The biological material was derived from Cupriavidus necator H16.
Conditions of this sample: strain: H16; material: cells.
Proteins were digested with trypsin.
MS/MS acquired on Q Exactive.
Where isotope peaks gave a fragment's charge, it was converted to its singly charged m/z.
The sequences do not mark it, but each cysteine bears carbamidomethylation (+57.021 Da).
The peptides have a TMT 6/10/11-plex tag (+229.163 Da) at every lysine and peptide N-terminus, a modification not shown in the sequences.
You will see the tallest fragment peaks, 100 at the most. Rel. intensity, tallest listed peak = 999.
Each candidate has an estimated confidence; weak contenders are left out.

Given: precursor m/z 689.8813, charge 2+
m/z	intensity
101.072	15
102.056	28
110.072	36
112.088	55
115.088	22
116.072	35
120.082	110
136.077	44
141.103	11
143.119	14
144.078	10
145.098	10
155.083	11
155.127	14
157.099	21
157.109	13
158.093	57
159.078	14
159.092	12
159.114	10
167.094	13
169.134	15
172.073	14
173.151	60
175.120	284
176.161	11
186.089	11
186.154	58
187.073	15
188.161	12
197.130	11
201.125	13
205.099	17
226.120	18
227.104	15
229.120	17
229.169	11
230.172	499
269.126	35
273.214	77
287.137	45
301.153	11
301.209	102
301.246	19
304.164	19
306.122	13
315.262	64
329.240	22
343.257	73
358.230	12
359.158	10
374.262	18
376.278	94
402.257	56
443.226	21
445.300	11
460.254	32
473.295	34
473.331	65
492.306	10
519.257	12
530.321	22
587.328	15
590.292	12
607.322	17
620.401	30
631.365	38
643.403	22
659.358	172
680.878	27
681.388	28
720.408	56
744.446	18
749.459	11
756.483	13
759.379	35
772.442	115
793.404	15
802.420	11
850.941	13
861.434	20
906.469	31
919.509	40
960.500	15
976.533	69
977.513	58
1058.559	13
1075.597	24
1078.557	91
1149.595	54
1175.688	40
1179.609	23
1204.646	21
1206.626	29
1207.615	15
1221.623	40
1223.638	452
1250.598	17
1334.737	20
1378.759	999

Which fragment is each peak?
175.120: y1 +R, 304.164: y2 +E, 460.254: y4 +GV, 607.322: y5 +F, 720.408: y6 +I, 906.469: y8 +GE, 977.513: y9 +A, 1078.557: y10 +T, 301.209: b1 +A, 402.257: b2 +T, 473.295: b3 +A, 530.321: b4 +G, 659.358: b5 +E, 772.442: b6 +I, 919.509: b7 +F, 976.533: b8 +G, 1075.597: b9 +V, 1204.646: b10 +E, 157.109: y1-H2O, 158.093: y1-NH3, 287.137: y2-NH3, 443.226: y4-NH3, 590.292: y5-NH3, 273.214: a1, 374.262: a2, 445.300: a3, 631.365: a5, 744.446: a6, 680.878: prec-H2O^2, 1378.759: prec, 359.158: int TAGE, 102.056: immonium E, 112.088: immonium R-NH3, 120.082: immonium F, 230.172: cleaved tag

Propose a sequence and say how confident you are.
ATAGEIFGVER (confident)

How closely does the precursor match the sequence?
m/z (calc) = 689.8800; error = +1.8 ppm.